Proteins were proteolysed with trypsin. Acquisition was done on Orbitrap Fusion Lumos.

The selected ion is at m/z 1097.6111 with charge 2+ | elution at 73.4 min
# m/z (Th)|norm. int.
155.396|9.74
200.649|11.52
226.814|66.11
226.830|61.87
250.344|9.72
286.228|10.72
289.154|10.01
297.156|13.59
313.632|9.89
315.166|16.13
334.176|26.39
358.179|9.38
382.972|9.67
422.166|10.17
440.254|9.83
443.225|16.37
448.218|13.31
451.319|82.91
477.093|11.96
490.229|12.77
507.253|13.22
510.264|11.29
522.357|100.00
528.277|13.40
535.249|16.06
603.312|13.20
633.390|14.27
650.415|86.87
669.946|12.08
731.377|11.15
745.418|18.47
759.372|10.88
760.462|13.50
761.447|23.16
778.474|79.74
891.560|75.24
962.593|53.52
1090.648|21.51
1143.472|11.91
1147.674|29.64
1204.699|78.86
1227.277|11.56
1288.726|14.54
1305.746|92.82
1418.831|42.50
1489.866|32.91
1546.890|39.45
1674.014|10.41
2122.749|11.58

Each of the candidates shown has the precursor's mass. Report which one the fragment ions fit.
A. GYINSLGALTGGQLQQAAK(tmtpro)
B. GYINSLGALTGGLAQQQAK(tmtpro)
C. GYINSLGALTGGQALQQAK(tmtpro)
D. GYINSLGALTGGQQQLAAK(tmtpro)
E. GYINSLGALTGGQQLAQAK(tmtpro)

C, namely GYINSLGALTGGQALQQAK(tmtpro).

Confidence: 99%
Explained peaks: 522.357 -> y2+; 1305.746 -> y10+; 650.415 -> y3+; 451.319 -> y1+; 778.474 -> y4+; 1204.699 -> y9+; 891.560 -> y5+; 962.593 -> y6+; 1418.831 -> y11+; 1546.890 -> y13+; 1489.866 -> y12+; 1147.674 -> y8+; 334.176 -> b3+; 761.447 -> y4-NH3+; 1090.648 -> y7+; 315.166 -> internal-INS; 535.249 -> b5+; 1288.726 -> y10-NH3+; 633.390 -> y3-NH3+; 297.156 -> internal-INS-H2O; 760.462 -> y4-H2O+; 448.218 -> b4+; 507.253 -> a5+; 759.372 -> b8-NH3+